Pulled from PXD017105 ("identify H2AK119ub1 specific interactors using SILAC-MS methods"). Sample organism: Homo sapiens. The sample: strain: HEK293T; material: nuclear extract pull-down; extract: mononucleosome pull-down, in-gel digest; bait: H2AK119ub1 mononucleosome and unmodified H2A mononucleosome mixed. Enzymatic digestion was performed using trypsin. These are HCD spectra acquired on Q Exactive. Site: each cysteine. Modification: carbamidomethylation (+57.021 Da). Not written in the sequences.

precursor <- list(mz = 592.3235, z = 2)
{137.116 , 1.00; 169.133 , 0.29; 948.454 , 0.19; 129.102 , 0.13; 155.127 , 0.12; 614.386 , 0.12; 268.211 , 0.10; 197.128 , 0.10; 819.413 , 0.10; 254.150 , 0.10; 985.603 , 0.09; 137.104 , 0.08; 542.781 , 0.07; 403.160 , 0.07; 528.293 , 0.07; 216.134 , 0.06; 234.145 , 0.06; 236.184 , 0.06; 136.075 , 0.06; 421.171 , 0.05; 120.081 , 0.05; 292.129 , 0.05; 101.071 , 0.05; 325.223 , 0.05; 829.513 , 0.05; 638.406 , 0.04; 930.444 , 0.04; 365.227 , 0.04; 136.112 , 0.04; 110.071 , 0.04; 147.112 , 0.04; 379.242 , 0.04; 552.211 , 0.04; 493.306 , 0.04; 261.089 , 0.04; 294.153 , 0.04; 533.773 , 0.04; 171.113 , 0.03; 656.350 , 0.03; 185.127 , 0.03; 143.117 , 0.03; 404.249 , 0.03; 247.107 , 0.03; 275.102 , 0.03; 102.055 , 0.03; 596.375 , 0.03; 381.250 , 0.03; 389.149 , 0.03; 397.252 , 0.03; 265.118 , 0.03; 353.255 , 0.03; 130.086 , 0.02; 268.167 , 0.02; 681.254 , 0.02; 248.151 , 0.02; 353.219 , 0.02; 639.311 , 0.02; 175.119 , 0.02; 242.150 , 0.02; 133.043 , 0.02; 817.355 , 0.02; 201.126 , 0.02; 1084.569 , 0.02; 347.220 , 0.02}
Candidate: VK[Label:13C(6)15N(2)]EYQMELK[Label:13C(6)15N(2)]
Confidence: 0.99
PTMs: a heavy SILAC label on K2 and a heavy SILAC label on K9
Chemical formula: C40[13C]12H86N8[15N]4O16S
Theoretical neutral mass: 1182.6289 Da
Matched intensity: 52%
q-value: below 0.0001
Species: Homo sapiens
Precursor neutral mass: 1182.632 Da
Stretches of unproven order: none
Annotation: imm. Q 101.071; imm. E 102.055; imm. Y 136.075; y1-18 137.116; y1 155.127; b2 236.184; y2 268.211; b3-18 347.220; b3 365.227; y3-18 379.242; int. QME 389.149; y3 397.252; int. EYQ-18 403.160; int. EYQ 421.171; b4 528.293; y8(2+) 542.781; int. EYQM 552.211; b5 656.350; y6 819.413; y7-18 930.444; y7 948.454; y8 1084.569